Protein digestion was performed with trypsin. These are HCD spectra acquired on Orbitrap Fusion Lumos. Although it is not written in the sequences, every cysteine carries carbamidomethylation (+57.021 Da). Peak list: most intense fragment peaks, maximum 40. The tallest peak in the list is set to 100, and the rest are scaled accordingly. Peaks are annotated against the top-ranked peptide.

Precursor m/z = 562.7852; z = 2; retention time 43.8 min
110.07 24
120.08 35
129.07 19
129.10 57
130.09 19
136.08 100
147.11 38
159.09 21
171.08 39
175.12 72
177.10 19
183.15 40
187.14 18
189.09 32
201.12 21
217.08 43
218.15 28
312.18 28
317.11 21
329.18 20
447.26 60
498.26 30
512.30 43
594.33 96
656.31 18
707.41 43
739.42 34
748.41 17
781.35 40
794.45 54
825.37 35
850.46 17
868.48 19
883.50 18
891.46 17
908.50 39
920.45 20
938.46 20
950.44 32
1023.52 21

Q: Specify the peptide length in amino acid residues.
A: It has 10 residues.

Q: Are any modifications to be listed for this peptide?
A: No, none.

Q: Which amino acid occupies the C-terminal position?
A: Lysine, written K.

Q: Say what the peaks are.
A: y5 = 594.33; y4 = 447.26; y1-H2O = 129.10; y7 = 794.45; b2 = 217.08; y6 = 707.41; y8 = 908.50; y1 = 147.11; imm F = 120.08; a2 = 189.09; y2 = 218.15; DNS internal = 317.11; y2-NH3 = 201.12; y9 = 1023.52; y3-NH3 = 329.18; y1-NH3 = 130.09; y8-NH3 = 891.46

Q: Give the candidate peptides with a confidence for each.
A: {"TDNSLFTQAK": "very high, 99%"}

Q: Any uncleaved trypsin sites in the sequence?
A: There are none.

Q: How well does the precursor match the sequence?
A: Theoretical m/z 562.7828; mass error +4.3 ppm.

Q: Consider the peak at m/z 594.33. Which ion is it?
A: The peak at m/z 594.33 comes from y5, that is, the last 5 residues (FTQAK), charge 1+.